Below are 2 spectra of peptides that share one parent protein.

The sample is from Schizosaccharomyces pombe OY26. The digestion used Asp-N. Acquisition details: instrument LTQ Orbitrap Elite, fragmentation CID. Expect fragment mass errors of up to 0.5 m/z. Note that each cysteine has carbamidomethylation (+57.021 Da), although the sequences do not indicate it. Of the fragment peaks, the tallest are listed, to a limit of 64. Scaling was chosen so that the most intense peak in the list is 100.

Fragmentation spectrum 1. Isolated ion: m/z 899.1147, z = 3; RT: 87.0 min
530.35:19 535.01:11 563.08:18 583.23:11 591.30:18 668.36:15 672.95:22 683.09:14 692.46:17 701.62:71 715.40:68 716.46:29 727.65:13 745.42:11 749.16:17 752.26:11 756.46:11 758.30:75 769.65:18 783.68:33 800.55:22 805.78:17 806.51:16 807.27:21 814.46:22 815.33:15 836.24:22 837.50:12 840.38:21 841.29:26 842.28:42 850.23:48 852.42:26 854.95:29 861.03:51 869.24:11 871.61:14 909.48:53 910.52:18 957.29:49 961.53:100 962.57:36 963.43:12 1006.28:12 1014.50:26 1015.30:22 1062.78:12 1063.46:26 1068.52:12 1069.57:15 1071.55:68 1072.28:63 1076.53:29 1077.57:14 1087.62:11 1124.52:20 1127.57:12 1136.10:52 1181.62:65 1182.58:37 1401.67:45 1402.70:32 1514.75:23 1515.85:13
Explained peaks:
y5+	530.35
b9++	535.01
y12++ or b10++	591.30
b5+	668.36
y13++	672.95
y14-H2O++	692.46
y14++	701.62
y7+	715.40
y7+ M+1	716.46
y15++ or b13++	758.30
y16++	814.46
y17++	850.23
y8+	852.42
y24+++	861.03
y9+	909.48
y9+ M+1	910.52
y19++	957.29
y20++	1014.50
b9+	1068.52
y21++	1071.55
y11+	1124.52
y12+ or b10+	1181.62
y14+	1401.67
y14+ M+1	1402.70
y15+ or b13+	1514.75
Putative peptide: DYFKNDTLAIIGYGSQGHGQGLNAR [very high, 99%]

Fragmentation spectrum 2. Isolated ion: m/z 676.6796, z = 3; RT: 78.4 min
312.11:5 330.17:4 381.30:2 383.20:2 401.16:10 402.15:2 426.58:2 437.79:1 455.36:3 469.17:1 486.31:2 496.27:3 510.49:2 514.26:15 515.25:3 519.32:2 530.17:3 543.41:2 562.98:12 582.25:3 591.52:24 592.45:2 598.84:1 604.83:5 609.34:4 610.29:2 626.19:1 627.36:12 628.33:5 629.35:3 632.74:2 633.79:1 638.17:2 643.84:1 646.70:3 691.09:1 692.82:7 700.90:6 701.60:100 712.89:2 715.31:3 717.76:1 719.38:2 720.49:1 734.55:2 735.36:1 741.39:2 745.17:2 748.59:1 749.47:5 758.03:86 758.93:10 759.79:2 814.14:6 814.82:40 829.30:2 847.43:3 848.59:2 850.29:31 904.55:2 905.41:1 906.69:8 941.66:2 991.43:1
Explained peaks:
b3-H2O+	312.11
b3+	330.17
b4+	401.16
b4+ M+1	402.15
a5+	486.31
b5+	514.26
b5+ M+1	515.25
y10++	519.32
y11++	562.98
y12++	591.52
b6-H2O+	609.34
b6-H2O+ M+1	610.29
b6+	627.36
b6+ M+1	628.33
y14++	701.60
y7+	715.31
y15++	758.03
y16++	814.82
b8+	847.43
b8+ M+1	848.59
y17++	850.29
y18++	906.69
Putative peptide: DTLAIIGYGSQGHGQGLNAR [very high, 99%]

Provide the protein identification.
Probable ketol-acid reductoisomerase, mitochondrial (ilv5, P78827).

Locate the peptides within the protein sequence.
DYFKNDTLAIIGYGSQGHGQGLNAR (80-104), DTLAIIGYGSQGHGQGLNAR (85-104).

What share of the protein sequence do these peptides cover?
Residue count: 25 covered of 404 total (6%).